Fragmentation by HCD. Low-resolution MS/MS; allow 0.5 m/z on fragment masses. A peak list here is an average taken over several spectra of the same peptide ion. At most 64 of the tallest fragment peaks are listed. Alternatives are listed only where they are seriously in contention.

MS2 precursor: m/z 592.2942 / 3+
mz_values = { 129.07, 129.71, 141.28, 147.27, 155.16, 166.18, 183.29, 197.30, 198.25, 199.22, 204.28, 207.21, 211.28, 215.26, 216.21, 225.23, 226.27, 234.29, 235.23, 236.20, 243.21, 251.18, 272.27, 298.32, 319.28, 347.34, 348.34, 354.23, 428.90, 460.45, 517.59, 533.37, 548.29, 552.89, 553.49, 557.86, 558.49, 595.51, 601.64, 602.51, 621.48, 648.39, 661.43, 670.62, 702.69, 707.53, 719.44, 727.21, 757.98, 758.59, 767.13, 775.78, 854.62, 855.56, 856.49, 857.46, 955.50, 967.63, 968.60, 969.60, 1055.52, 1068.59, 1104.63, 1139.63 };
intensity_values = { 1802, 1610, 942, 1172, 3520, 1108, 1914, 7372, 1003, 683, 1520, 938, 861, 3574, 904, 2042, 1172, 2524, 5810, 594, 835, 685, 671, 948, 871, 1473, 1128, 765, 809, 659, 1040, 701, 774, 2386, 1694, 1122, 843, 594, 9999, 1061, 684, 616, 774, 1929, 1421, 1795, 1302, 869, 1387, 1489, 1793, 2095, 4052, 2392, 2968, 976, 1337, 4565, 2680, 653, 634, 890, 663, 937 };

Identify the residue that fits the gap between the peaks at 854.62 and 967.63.
The peaks are 113.01 apart, matching leucine or isoleucine (L/I) with residue mass 113.08.

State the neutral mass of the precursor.
Subtract 1.00728 from the m/z and multiply the result by 3: 1773.861 Da.

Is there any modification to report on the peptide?
Yes, as follows: carbamidomethylation on C11.

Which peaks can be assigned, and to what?
- 147.27: y1
- 215.26: a2
- 225.23: b2-H2O
- 234.29: y2
- 243.21: b2
- 347.34: y3
- 460.45: y4
- 552.89: y9++
- 601.64: y10++
- 702.69: y12++
- 707.53: y6
- 757.98: y13-H2O++
- 767.13: y13++
- 854.62: y7
- 855.56: y7 isotope
- 967.63: y8
- 968.60: y8 isotope
- 1068.59: b9
- 1104.63: y9

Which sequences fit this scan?
ELESDPHLFSC(cam)ILSK 0.99

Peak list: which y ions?
y1, y2, y3, y4, y6, y7, y8, y9, y10, y12 and y13.

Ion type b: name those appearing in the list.
b2 and b9.